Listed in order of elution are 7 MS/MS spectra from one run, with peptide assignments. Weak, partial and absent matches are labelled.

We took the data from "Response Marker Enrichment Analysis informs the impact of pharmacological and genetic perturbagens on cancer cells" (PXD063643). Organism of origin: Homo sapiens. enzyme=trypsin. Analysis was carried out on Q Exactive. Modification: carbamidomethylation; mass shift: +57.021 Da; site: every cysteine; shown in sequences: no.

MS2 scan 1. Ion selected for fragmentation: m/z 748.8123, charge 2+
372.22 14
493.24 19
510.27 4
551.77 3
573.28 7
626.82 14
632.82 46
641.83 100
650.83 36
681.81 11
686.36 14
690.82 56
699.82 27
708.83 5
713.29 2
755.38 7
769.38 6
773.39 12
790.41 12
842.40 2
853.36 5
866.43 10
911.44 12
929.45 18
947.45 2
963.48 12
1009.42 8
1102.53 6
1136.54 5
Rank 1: RYPSS(+79.97)ISSS(+79.97)PQK (0.40) / RYPS(+79.97)SISSS(+79.97)PQK (0.25) / RYPSS(+79.97)ISS(+79.97)SPQK (0.10) / RYPS(+79.97)SISS(+79.97)SPQK (0.05) / something unlisted (0.20)
Too few site-determining ions to place the modification firmly.
Peak annotations, taking the likeliest candidate:
* 699.82 = precursor-H3PO4++
* 372.22 = y3+
* 686.36 = b6-H3PO4+
* 773.39 = b7-H3PO4+
* 573.28 = b5-H3PO4+
* 853.36 = b7-H2O+
* 713.29 = y6+

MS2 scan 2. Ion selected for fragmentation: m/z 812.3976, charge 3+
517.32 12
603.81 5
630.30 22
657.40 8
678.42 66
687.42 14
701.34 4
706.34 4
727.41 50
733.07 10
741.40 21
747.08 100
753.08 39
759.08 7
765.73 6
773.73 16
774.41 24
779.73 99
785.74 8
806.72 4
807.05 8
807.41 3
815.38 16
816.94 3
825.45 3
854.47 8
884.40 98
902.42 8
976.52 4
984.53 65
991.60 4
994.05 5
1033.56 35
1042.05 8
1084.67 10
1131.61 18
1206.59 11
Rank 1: RVGMADANS(+79.97)PPKPLSKPRT(+79.97)PR (0.80) / RVGMADANS(+79.97)PPKPLS(+79.97)KPRTPR (0.10)
Too few site-determining ions to place the modification firmly.
Peak annotations, taking the likeliest candidate:
* 779.73 = precursor-H3PO4+++
* 884.40 = b9-H3PO4+
* 678.42 = y12-H3PO4++
* 727.41 = y12++
* 630.30 = b6+
* 1131.61 = y9+
* 815.38 = b8+
* 517.32 = y9-H3PO4++
* 807.05 = precursor-NH3+++ M+1
* 854.47 = y15-H3PO4++
* 603.81 = b12-H3PO4++
* 701.34 = b7+
* 806.72 = precursor-NH3+++
* 706.34 = y5+

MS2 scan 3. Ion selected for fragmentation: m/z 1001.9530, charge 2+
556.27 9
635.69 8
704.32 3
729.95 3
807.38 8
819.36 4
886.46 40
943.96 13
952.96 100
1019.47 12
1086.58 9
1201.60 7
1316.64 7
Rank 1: KYS(+79.97)EVDDSLPSGGEKPSK (0.90)
Peak annotations:
* 952.96 = precursor-H3PO4++
* 886.46 = y9+
* 1019.47 = b9-H3PO4+
* 1086.58 = y11+
* 556.27 = int(PSGGEK)
* 807.38 = y16-H3PO4++
* 1201.60 = y12+
* 1316.64 = y13+
* 819.36 = b7-H3PO4+
* 704.32 = b6-H3PO4+

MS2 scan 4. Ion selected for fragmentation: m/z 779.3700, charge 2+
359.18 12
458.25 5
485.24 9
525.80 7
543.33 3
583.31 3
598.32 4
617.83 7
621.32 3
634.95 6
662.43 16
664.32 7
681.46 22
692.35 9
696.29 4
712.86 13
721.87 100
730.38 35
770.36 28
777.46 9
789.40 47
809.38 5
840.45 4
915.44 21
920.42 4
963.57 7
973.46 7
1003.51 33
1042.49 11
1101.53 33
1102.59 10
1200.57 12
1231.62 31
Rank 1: QPS(+79.97)DSSVDKFVLR (0.95)
Peak annotations:
* 730.38 = precursor-H3PO4++
* 770.36 = precursor-H2O++
* 662.43 = y5+
* 777.46 = y6+
* 617.83 = y11-H3PO4++
* 525.80 = y9++
* 963.57 = y8+
* 583.31 = y10++

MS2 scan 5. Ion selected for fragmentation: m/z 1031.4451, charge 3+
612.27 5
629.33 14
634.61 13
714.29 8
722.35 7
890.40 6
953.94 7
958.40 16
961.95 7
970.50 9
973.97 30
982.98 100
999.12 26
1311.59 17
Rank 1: HISESCPFPS(+79.97)PGGQLAEVHSVS(+79.97)PEQGAK (0.40) / HISESCPFPS(+79.97)PGGQLAEVHS(+79.97)VSPEQGAK (0.10) / HISESCPFPSPGGQLAEVHS(+79.97)VS(+79.97)PEQGAK (0.10) / something unlisted (0.40)
Too few site-determining ions to place the modification firmly.
Peak annotations, taking the likeliest candidate:
* 958.40 = b8+
* 629.33 = y6+
* 714.29 = b6+

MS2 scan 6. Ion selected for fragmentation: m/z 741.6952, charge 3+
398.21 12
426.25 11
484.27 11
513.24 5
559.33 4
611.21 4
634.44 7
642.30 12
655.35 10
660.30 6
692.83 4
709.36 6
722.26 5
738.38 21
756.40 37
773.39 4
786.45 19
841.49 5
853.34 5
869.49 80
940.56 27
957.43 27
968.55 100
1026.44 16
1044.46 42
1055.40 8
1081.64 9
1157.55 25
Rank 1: RQQLETLVLSSDLEDGS(+79.97)PR (0.95)
Peak annotations:
* 968.55 = b8+
* 869.49 = b7+
* 1044.46 = y10-H3PO4+
* 756.40 = b6+
* 957.43 = y9-H3PO4+
* 940.56 = a8+
* 1157.55 = y11-H3PO4+
* 738.38 = b6-H2O+
* 655.35 = b5+
* 1081.64 = b9+
* 1055.40 = y9+
* 853.34 = y7+
* 513.24 = y5-H3PO4+
* 841.49 = a7+
* 611.21 = y5+

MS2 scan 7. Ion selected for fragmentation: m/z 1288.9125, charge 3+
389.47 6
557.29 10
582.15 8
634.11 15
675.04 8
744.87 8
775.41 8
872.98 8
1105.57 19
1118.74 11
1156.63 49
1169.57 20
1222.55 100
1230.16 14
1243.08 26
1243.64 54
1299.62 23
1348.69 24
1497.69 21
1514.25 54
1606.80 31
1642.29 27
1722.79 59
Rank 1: NNS(+79.97)GEAGGAATQELFCSACDQLFLSPHQLQQHLR (0.90)
Peak annotations:
* 1514.25 = y25++
* 1243.64 = y10+
* 1156.63 = y9+
* 1606.80 = y28++
* 1642.29 = y29++
* 1243.08 = y20++
* 1299.62 = y21++
* 1169.57 = y19++
* 872.98 = y14++
* 582.15 = b5+